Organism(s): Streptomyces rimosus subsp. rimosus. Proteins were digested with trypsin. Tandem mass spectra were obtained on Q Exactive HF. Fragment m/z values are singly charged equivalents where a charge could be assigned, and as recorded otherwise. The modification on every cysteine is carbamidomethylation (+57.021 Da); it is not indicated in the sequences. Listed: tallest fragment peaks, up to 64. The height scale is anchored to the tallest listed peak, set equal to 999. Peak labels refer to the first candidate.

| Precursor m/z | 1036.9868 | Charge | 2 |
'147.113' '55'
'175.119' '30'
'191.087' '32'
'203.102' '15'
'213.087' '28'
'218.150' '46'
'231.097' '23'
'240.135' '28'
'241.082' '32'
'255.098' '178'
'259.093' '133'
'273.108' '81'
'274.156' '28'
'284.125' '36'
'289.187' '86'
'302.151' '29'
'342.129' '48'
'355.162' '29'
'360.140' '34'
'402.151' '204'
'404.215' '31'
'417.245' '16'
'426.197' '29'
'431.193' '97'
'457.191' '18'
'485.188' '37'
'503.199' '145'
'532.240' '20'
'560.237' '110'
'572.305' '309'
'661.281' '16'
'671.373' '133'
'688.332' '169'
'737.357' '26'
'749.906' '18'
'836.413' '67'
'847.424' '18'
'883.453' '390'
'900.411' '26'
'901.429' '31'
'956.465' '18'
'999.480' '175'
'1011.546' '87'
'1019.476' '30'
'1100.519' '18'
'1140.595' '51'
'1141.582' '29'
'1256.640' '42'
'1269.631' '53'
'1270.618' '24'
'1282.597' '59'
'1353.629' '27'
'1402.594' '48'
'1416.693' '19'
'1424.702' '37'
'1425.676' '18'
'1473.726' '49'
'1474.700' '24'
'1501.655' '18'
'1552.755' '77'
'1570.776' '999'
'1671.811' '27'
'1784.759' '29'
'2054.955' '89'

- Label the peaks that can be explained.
  147.113 → y1
218.150 → y2
289.187 → y3
404.215 → y4
572.305 → y6
671.373 → y7
883.453 → y9
1011.546 → y10
1140.595 → y11
1269.631 → y12
1416.693 → y13
1473.726 → y14
737.357 → y14 2+
1570.776 → y15
1671.811 → y16
836.413 → y16 2+
273.108 → b2
402.151 → b3
503.199 → b4
1402.594 → b12
1501.655 → b13
1552.755 → y15-H2O
255.098 → b2-H2O
485.188 → b4-H2O
203.102 → internal ET-CO
213.087 → internal PD
231.097 → internal ET
241.082 → internal EE-H2O
259.093 → internal EE
284.125 → internal PAD
302.151 → internal PGF
342.129 → internal EET-H2O
355.162 → internal PADA
360.140 → internal EET
426.197 → internal PADAA
431.193 → internal PGFE
457.191 → internal EETP
560.237 → internal PGFEE
688.332 → internal PGFEEK

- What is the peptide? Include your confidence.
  {"(ac)-TEETPGFEEKPDVPADAAK": 0.99}

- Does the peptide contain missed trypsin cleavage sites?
  No missed cleavages.